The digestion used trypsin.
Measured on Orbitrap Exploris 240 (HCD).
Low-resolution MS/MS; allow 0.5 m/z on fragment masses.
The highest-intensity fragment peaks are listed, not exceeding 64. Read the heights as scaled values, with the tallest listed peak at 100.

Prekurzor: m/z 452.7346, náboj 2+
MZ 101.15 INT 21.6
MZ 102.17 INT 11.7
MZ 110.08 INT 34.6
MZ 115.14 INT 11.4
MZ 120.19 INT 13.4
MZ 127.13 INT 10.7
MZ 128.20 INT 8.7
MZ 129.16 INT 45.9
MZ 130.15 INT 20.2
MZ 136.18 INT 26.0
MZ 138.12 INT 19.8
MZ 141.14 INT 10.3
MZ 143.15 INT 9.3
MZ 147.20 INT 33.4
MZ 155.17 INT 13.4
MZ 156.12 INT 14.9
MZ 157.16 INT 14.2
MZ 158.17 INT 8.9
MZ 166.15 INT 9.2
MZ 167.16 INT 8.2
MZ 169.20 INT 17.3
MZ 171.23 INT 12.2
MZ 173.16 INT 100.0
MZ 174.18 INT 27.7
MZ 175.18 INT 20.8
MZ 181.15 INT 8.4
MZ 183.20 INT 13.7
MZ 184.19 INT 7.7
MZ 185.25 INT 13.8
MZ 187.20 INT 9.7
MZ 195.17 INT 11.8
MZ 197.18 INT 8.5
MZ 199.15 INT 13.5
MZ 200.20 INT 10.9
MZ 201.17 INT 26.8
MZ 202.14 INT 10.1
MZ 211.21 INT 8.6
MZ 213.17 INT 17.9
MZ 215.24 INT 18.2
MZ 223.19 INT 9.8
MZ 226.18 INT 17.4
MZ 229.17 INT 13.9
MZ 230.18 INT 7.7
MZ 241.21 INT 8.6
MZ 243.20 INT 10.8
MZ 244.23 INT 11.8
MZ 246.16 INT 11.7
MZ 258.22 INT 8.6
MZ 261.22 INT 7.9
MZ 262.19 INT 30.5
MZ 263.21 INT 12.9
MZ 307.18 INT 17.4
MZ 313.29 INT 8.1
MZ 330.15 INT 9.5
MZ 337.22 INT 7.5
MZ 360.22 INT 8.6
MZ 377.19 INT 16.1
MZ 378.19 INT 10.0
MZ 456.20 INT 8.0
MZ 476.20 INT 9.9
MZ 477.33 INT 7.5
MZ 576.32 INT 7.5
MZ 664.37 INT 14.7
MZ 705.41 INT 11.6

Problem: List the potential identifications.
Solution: TVEVVDDK [confident]

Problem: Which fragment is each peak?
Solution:
147.20  y1
262.19  y2
377.19  y3
476.20  y4
201.17  b2
330.15  b3
129.16  y1-H2O
360.22  y3-NH3
183.20  b2-H2O
173.16  a2

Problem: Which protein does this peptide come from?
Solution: Cilia- and flagella-associated protein 251-like (107965285, A0A7M7IIN9), residues 201 to 208.